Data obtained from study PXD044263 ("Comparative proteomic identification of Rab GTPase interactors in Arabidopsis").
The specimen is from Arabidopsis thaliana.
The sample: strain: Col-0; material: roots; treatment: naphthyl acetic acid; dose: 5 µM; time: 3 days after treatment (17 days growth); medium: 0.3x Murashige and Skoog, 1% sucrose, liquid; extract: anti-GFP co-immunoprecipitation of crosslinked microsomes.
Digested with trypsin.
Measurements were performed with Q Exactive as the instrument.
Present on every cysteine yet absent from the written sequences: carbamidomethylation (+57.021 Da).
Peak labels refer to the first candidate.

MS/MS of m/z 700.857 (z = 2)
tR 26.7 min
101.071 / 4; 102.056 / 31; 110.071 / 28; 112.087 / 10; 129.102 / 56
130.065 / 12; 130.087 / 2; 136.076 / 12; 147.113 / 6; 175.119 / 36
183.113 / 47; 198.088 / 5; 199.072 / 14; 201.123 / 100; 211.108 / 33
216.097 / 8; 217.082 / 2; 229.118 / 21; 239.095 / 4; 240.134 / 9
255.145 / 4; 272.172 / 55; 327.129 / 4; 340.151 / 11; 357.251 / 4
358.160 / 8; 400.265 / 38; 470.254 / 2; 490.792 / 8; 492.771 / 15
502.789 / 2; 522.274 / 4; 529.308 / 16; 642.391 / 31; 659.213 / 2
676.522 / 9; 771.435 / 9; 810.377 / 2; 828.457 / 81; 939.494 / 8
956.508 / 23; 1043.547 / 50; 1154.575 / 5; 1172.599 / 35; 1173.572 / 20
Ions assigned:
a_2: 201.123
y_7: 828.457
y_2: 272.172
y_9: 1043.547
y_3: 400.265
y_1: 175.119
y_10: 1172.599
b_2-H2O: 211.108
y_5: 642.391
a_1: 102.056
y_8: 956.508
b_2: 229.118
y_4: 529.308
int(ES-H2O): 199.072
b_3-H2O: 340.151
immonium R-NH3: 112.087
y_6: 771.435
b_3: 358.160
int(SQ): 216.097
y_8-NH3: 939.494
y_10-H2O: 1154.575
int(SQ-H2O): 198.088
y_2-NH3: 255.145
immonium Q: 101.071
y_9^2+: 522.274
int(ES): 217.082
y_8-NH3^2+: 470.254
Hits:
1. EVESQGELEKPR (confidence 99%)
Elemental formula: C58H97N17O23 | Monoisotopic mass: 1399.6943 Da | Share of listed intensity explained: 73% | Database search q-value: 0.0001 | Neutral mass: 1399.699 Da